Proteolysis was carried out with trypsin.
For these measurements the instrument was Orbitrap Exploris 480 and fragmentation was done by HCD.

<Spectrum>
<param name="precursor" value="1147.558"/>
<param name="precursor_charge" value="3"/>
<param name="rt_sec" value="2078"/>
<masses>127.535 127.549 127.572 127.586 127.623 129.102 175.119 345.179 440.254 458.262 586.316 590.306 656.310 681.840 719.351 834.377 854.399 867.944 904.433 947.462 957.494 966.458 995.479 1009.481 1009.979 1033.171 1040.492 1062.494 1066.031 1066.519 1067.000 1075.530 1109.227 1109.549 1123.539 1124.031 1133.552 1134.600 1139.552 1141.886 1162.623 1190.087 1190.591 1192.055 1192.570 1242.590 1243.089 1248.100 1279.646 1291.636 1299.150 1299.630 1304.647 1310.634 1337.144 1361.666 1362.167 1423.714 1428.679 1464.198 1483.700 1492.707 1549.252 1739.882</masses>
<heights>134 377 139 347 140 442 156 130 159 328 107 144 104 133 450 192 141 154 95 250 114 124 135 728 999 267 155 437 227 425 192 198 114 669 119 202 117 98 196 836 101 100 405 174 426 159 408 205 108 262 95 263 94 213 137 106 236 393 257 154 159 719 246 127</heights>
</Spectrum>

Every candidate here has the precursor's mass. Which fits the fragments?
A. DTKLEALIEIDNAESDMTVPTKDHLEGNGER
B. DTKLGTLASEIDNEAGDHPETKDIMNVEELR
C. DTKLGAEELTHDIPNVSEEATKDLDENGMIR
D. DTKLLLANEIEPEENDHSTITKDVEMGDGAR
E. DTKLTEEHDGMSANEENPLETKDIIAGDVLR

Best fit: C

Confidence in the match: confident
Ion assignments: 175.119 y1 | 345.179 b3 | 440.254 b4-18 | 458.262 b4 | 586.316 b6 | 590.306 y5 | 681.840 y12^2+ | 719.351 y6 | 834.377 y7 | 854.399 y15^2+ | 947.462 y8 | 957.494 b9 | 966.458 b18-18^2+ | 1009.481 y18^2+ | 1009.979 y18^2+ isotope | 1062.494 y9 | 1066.031 y19^2+ | 1066.519 b20-18^2+ | 1067.000 b20-17^2+ | 1075.530 b20^2+ | 1123.539 y20^2+ | 1124.031 y20^2+ isotope | 1141.886 precursor-17^3+ | 1190.087 b22^2+ | 1190.591 y10 | 1192.055 y21^2+ | 1242.590 y22^2+ | 1243.089 y22^2+ isotope | 1291.636 y11 | 1299.150 y23^2+ | 1310.634 b12 | 1361.666 b25^2+ | 1362.167 b25^2+ isotope | 1423.714 b13 | 1483.700 y27-17^2+